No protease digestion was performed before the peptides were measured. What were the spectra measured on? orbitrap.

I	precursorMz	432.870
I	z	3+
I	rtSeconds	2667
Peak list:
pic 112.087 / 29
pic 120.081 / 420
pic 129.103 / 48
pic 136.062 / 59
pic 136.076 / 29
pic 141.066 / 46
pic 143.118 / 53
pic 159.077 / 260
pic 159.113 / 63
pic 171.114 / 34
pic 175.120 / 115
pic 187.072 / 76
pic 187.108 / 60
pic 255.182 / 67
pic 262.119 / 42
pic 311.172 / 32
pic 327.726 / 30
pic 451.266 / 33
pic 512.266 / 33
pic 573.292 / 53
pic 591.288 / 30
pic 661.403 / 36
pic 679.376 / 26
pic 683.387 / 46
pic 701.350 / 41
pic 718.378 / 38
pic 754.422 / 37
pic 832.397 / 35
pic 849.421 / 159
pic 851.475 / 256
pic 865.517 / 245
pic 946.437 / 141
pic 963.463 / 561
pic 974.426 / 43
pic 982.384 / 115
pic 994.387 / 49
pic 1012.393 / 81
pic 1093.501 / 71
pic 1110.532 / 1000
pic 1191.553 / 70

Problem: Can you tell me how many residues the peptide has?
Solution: Its length is 10 residues.

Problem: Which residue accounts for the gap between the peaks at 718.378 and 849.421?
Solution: The match is methionine (M): gap 131.043, residue mass 131.040.

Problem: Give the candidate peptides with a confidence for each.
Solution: DAFNMQMRQR
Assignment confidence: 99%

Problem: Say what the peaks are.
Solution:
m/z 112.087: imm R-NH3
m/z 120.081: imm F
m/z 159.077: a2
m/z 175.120: y1
m/z 187.072: b2
m/z 262.119: internal FN
m/z 573.292: y4-NH3
m/z 591.288: y9++
m/z 701.350: y5-NH3
m/z 718.378: y5
m/z 832.397: y6-NH3
m/z 849.421: y6
m/z 946.437: y7-NH3
m/z 963.463: y7
m/z 1093.501: y8-NH3
m/z 1110.532: y8

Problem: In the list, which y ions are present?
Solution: y1, y5, y6, y7, y8 and y9.

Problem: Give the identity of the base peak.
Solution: Ion: y8. m/z: 1110.532. Corresponds to the last 8 residues (FNMQMRQR), charge 1+.

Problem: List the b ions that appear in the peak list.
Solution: b2.